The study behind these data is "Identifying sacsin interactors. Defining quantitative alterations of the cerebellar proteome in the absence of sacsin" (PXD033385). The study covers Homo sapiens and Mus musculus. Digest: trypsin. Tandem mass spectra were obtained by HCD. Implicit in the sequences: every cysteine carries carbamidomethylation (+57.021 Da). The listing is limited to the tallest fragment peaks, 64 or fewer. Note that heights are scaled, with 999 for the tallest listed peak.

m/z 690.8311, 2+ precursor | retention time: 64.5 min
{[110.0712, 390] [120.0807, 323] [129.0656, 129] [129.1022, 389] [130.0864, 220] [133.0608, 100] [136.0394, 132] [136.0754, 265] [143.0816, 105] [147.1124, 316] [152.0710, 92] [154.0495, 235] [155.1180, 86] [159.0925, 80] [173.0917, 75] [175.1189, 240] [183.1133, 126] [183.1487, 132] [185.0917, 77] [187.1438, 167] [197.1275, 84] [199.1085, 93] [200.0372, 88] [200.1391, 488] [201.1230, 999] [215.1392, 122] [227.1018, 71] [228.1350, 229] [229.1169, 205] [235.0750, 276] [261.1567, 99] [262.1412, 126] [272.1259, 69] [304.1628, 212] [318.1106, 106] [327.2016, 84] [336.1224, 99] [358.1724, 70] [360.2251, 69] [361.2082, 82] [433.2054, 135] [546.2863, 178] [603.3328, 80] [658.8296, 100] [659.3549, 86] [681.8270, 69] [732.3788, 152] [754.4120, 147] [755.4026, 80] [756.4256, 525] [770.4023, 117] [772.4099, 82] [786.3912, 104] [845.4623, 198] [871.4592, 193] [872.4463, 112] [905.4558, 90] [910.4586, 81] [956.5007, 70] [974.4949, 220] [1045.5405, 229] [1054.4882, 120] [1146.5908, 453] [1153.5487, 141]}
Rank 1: SM(ox)TAELEELVDK (0.99)
Mods: oxidation on M2; Molecular formula: C57H97N13O24S; Precursor error: -1.0 ppm; Neutral mass: 1379.648 Da
Explained peaks:
147.1124 y1
262.1412 y2
361.2082 y3
603.3328 y5
732.3788 y6
845.4623 y7
974.4949 y8
1045.5405 y9
1146.5908 y10
235.0750 b2
336.1224 b3
129.1022 y1-H2O
130.0864 y1-NH3
956.5007 y8-H2O
272.1259 b3-CH4SO
318.1106 b3-H2O
658.8296 precursor-CH4SO 2+
681.8270 precursor-H2O 2+